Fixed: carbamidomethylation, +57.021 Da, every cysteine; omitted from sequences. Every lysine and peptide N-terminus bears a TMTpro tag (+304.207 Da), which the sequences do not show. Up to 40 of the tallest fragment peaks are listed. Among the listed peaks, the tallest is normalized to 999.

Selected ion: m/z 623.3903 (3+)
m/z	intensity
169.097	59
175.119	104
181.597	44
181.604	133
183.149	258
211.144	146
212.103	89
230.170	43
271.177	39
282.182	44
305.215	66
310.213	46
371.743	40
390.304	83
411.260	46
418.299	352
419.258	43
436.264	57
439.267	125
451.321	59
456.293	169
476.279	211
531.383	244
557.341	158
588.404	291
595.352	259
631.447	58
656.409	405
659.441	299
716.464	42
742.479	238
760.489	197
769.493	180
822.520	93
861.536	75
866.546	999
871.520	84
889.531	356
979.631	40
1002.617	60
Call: LLGATELPIVTPALR
Confidence: confident, 99%
Chemical formula: C80[13C]7H151N19[15N]2O23
Monoisotopic mass: 1867.1467 Da
Error: +1.3 ppm
Intensity explained: 82%
Backbone bonds with an ion: 12 of 14
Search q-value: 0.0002
Protein match: Importin subunit alpha-1 (Kpna2, P52293)
Species: Mus musculus
Neutral mass: 1867.149 Da
Order not fixed by the main ion series: P12-L14
What each peak is:
169.10	internal PA
175.12	y(1)
183.15	internal LP-CO
211.14	internal LP
271.18	y(2)-NH3
282.18	internal PAL
305.22	tag ion
310.21	internal PIV
390.30	a(1)
411.26	internal PIVT
418.30	b(1)
439.27	y(4)-NH3
456.29	y(4)
531.38	b(2)
557.34	y(5)
588.40	b(3)
631.45	a(4)
656.41	y(6)
659.44	b(4)
742.48	b(5)-H2O
760.49	b(5)
769.49	y(7)
861.54	a(6)
866.55	y(8)
871.52	b(6)-H2O
889.53	b(6)
979.63	y(9)
1002.62	b(7)

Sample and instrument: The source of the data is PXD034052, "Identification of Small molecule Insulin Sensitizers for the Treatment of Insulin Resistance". Material from Mus musculus was analysed. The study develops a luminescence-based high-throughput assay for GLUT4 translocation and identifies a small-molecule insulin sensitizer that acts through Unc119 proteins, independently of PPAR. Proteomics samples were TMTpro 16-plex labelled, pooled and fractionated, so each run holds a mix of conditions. Experimental condition: multiplex: pooled TMTpro-16plex channels of mixed experimental conditions. The protein sample was treated with trypsin for digestion. These are HCD spectra acquired on Orbitrap Eclipse.